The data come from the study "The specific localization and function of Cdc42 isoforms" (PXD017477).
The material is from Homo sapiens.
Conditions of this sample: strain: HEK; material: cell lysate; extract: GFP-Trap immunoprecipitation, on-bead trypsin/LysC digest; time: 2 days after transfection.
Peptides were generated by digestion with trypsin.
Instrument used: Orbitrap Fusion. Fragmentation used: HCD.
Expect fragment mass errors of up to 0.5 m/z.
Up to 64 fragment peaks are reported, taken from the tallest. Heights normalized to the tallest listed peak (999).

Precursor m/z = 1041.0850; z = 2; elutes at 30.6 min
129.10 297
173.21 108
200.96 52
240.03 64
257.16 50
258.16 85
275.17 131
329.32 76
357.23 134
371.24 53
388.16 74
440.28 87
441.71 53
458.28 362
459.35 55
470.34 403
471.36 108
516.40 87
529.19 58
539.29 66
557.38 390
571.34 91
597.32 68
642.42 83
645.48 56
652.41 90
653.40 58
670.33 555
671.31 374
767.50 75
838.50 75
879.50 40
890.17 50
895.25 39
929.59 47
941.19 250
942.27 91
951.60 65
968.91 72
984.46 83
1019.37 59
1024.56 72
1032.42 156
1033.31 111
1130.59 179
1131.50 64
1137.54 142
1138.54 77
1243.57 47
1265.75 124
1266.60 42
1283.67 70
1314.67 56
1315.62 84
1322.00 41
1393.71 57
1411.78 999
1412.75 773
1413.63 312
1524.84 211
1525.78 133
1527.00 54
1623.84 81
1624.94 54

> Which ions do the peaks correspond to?
y1-H2O 129.10, a2 173.21, y2-H2O 257.16, y2-NH3 258.16, y2 275.17, b3 329.32, y3-NH3 371.24, y3 388.16, b4-H2O 440.28, b4 458.28, b4 isotope 459.35, y4 516.40, b5-H2O 539.29, b5 557.38, a6 642.42, y5 645.48, b6-H2O 652.41, b6 670.33, b7 767.50, b8 838.50, y16²⁺ 941.19, b9 951.60, y8-NH3 984.46, p-H2O²⁺ 1032.42, y9 1130.59, y9 isotope 1131.50, y10 1243.57, y11 1314.67, y12-H2O 1393.71, y12 1411.78, y12 isotope 1412.75, y13 1524.84, y13 isotope 1525.78, y14 1623.84, y14 isotope 1624.94

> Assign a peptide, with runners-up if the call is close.
TVKEVLPALENNKEQIQK - very strong, 99%

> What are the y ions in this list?
y2, y3, y4, y5, y9, y10, y11, y12, y13, y14 and y16.

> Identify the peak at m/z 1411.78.
The signal at m/z 1411.78 is annotated y12: the last 12 residues (PALENNKEQIQK), charge 1+.

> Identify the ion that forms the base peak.
Assignment for m/z 1411.78: y12, i.e. the last 12 residues (PALENNKEQIQK), charge 1+.